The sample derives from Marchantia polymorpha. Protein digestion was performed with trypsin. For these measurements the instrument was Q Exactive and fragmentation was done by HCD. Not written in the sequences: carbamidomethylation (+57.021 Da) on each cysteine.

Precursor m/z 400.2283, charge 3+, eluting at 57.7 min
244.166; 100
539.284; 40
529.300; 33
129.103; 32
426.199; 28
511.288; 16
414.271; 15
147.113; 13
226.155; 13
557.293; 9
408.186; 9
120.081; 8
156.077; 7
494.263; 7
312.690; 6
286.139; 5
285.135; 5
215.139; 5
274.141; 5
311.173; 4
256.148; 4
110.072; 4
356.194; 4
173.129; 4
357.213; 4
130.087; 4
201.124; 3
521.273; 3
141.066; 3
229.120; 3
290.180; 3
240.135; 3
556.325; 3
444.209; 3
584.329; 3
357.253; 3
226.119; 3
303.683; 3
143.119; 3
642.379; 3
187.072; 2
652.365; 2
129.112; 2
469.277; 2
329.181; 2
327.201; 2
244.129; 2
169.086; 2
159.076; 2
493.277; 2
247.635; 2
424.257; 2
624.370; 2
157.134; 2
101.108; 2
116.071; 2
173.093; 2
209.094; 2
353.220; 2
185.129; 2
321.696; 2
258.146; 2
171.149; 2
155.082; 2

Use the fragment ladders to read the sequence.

Precursor at m/z 400.2283 and 3+, hence neutral mass 1197.663 Da.

y series | from C-terminus | start H2O + H+ (19.018):
y1 147.113: +128.095 = K
y2 244.166: +97.053 = P
y3 357.253: +113.087 = L/I
y4 414.271: +57.018 = G
y5 529.300: +115.029 = D
y6 642.379: +113.079 = L/I
From the final y ion to the full peptide (MH+): 556.29 = a gap, left open

b series, N-terminal residue first, counted from a proton (1.007):
b 329.181: +328.174 = a gap, left open
b 444.209: +115.028 = D
b 557.293: +113.084 = L/I

So far the sequence reads <328.174>DLLDGLPK, with masses in place of the unread parts. Read L as L or I.

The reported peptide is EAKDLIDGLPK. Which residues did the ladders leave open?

328.174 Da is EAK, whose residues add up to 328.175.
Calculated mass 1197.661 Da; observed 1197.663 Da.

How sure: probable, 95%
Annotation: 147.113 -> y1; 244.166 -> y2; 357.253 -> y3; 414.271 -> y4; 529.300 -> y5; 642.379 -> y6; 321.696 -> y6(2+); 357.213 -> y10(3+); 329.181 -> b3; 444.209 -> b4; 557.293 -> b5; 129.103 -> y1-H2O; 130.087 -> y1-NH3; 226.155 -> y2-H2O; 511.288 -> y5-H2O; 256.148 -> y5-H2O(2+); 624.370 -> y6-H2O; 312.690 -> y6-H2O(2+); 311.173 -> b3-H2O; 426.199 -> b4-H2O; 539.284 -> b5-H2O; 652.365 -> b6-H2O; 173.093 -> a2; 201.124 -> int. DL-CO; 229.120 -> int. DL; 244.129 -> int. KD; 286.139 -> int. IDG; 101.108 -> immonium K